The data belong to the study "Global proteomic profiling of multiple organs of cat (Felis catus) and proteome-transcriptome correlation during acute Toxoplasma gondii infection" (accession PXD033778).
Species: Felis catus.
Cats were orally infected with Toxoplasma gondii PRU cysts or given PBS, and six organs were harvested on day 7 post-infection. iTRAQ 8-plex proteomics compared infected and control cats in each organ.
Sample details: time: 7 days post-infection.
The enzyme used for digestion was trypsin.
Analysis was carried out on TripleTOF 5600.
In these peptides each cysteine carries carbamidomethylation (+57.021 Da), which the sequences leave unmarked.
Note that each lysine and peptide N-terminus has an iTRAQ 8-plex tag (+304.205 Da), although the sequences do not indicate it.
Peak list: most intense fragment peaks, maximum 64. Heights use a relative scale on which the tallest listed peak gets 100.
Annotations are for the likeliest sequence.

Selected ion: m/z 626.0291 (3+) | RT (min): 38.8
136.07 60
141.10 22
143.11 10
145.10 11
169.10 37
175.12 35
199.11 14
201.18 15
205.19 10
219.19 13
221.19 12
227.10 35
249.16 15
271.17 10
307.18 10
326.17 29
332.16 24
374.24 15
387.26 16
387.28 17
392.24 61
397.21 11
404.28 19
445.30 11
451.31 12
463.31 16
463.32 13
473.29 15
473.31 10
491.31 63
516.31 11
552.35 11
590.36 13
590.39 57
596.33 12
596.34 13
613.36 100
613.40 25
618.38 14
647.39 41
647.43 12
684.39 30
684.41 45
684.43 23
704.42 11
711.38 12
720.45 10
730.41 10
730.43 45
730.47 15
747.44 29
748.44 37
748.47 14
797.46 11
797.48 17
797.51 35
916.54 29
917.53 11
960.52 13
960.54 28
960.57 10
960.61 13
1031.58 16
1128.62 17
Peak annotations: 175.12 y1 +R; 387.28 y3 +VL; 516.31 y4 +E; 613.36 y5 +P; 307.18 y5(2+); 684.41 y6 +A; 797.48 y7 +L; 960.54 y8 +Y; 1031.58 y9 +A; 1128.62 y10 +P; 392.24 b1 +S; 491.31 b2 +V; 590.39 b3 +V; 647.39 b4 +G; 916.54 b7 +TPA; 271.17 y2-17; 596.34 y5-17; 684.39 y13-18(2+); 473.29 b2-18; 730.43 b5-18; 463.32 a2; 141.10 internal PA-28; 169.10 internal PA; 199.11 internal TP; 227.10 internal PE; 326.17 internal PEV; 332.16 internal PAY; 136.07 Y immonium
ID: SVVGTPAYLAPEVLR (prob. 99%)
PTMs: only the fixed ones | Chemical formula: C79[13C]7H142N21[15N]O24 | Calculated monoisotopic mass: 1875.0773 Da | Intensity explained: 63% | Measured neutral mass: 1875.065 Da